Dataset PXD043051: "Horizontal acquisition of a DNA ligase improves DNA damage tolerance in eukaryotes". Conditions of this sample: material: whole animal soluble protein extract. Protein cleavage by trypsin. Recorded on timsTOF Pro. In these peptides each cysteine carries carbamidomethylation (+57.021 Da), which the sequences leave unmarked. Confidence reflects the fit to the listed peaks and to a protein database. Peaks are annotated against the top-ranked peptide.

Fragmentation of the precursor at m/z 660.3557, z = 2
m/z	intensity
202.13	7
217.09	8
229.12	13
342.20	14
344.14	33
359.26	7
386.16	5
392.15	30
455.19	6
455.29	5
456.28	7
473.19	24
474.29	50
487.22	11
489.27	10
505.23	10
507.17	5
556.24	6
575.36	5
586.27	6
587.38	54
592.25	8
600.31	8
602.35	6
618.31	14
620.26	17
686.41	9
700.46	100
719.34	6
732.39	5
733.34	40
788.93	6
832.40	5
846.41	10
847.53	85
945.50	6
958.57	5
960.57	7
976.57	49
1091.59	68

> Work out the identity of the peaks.
359.26 y3 +LVK; 474.29 y4 +D; 587.38 y5 +L; 700.46 y6 +L; 847.53 y7 +F; 976.57 y8 +E; 1091.59 y9 +D; 229.12 b2 +DL; 344.14 b3 +D; 473.19 b4 +E; 620.26 b5 +F; 733.34 b6 +L; 846.41 b7 +L; 456.28 y4-18; 958.57 y8-18; 342.20 internal-LLD; 392.15 internal-DEF; 455.29 internal-LLDL; 489.27 internal-FLLD; 505.23 internal-LDEF

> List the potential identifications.
DLDEFLLDLVK
Match probability: 99%